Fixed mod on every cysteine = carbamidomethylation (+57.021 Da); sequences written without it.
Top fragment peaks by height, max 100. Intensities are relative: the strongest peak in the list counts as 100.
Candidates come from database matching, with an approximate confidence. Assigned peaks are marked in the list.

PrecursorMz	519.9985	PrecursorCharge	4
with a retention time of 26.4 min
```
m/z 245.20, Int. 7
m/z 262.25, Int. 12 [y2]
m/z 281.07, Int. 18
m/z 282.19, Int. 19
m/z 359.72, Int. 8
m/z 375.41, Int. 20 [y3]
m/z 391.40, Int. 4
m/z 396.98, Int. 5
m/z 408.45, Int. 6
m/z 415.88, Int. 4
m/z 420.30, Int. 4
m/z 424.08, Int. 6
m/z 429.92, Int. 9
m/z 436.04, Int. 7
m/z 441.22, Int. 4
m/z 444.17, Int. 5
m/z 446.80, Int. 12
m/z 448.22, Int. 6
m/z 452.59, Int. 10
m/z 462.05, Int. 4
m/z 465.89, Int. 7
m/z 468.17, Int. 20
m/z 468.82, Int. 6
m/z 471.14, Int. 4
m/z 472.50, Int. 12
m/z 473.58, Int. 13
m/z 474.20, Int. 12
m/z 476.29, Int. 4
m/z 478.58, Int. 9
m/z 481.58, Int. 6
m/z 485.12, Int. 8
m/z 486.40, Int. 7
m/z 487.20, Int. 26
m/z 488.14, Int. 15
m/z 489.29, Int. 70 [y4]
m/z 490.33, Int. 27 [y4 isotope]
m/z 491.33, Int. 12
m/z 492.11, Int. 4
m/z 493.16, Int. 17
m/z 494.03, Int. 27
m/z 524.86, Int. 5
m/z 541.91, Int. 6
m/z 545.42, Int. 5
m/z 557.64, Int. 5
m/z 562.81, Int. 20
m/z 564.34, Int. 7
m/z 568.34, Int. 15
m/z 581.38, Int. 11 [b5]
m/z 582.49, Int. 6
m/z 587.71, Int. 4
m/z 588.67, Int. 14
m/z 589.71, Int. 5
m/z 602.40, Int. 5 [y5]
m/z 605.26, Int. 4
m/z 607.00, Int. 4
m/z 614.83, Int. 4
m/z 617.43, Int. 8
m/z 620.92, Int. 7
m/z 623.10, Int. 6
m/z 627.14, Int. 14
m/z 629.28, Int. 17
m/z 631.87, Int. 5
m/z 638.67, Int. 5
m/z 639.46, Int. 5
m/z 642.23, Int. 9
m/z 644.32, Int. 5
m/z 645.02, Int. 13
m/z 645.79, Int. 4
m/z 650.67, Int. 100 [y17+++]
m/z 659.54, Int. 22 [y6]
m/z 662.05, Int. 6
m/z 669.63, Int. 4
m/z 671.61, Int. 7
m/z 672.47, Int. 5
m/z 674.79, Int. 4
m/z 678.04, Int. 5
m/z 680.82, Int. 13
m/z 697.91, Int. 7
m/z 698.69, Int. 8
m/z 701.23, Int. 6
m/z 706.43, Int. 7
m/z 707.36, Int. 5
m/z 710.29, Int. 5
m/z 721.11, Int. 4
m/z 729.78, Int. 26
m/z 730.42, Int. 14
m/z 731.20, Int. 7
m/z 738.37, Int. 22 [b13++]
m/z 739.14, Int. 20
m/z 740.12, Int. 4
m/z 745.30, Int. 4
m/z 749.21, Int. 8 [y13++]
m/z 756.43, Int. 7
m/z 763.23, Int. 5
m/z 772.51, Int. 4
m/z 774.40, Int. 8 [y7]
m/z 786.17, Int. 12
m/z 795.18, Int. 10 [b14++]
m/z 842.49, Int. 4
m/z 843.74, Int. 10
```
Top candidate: KAIMHHEGHM[+15.9949]DDGLNLSR
Match probability: 98%
Close rivals: none in contention
Explained intensity: 30%
Organism: Mus musculus
Observed mass: 2075.965 Da
Order not shown by the fragments: A2-H5, H6-D11, S17-R18

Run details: The origin of the sample is Mus musculus. Conditions of this sample: material: heart ventricle lysate; treatment: anti-RyR2 antibody. enzyme=trypsin. Mass spectrometer LTQ Orbitrap Discovery, fragmentation CID. MS2 resolution: low (0.5 m/z tolerance).